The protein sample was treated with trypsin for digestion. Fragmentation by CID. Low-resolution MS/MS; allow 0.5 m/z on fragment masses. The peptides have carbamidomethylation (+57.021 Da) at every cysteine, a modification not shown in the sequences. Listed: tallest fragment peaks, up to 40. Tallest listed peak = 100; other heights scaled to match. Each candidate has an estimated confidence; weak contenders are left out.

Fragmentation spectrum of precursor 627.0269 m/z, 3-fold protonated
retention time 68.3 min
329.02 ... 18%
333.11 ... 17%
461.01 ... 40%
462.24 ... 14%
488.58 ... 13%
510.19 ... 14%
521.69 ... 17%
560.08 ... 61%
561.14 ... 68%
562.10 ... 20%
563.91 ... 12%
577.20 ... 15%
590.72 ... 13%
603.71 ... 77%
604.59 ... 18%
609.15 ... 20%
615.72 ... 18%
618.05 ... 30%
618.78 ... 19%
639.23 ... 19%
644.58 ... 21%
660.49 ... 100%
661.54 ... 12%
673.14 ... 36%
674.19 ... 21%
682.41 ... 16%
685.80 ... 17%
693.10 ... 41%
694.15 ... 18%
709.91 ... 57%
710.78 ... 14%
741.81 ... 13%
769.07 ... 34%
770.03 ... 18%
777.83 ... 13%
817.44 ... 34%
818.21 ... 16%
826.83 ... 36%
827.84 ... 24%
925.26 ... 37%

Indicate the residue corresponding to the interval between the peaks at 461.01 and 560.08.
The difference is 99.07, which corresponds to valine (V), residue mass 99.07.

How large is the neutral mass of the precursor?
1878.059 Da, the result of (m/z minus 1.00728) times 3.

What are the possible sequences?
IIVAIENPQDIIVQSAR
P(correct): 99%

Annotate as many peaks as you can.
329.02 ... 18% unknown
333.11 ... 17% y_3
461.01 ... 40% y_4
462.24 ... 14% unknown
488.58 ... 13% unknown
510.19 ... 14% b_5
521.69 ... 17% unknown
560.08 ... 61% y_5
561.14 ... 68% unknown
562.10 ... 20% unknown
563.91 ... 12% y_10 2+
577.20 ... 15% unknown
590.72 ... 13% unknown
603.71 ... 77% b_11 2+
604.59 ... 18% unknown
609.15 ... 20% unknown
615.72 ... 18% unknown
618.05 ... 30% unknown
618.78 ... 19% unknown
639.23 ... 19% b_6
644.58 ... 21% unknown
660.49 ... 100% b_12 2+
661.54 ... 12% unknown
673.14 ... 36% y_6
674.19 ... 21% y_6 iso1
682.41 ... 16% unknown
685.80 ... 17% unknown
693.10 ... 41% unknown
694.15 ... 18% unknown
709.91 ... 57% b_13 2+
710.78 ... 14% unknown
741.81 ... 13% y_13 2+
769.07 ... 34% unknown
770.03 ... 18% unknown
777.83 ... 13% unknown
817.44 ... 34% b_15 2+
818.21 ... 16% unknown
826.83 ... 36% y_15 2+
827.84 ... 24% unknown
925.26 ... 37% unknown

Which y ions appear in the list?
y3, y4, y5, y6, y10, y13 and y15.

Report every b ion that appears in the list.
b5, b6, b11, b12, b13 and b15.

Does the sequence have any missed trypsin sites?
None were missed.

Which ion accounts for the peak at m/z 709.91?
m/z 709.91: b_13 2+, the first 13 residues (IIVAIENPQDIIV), charge 2+.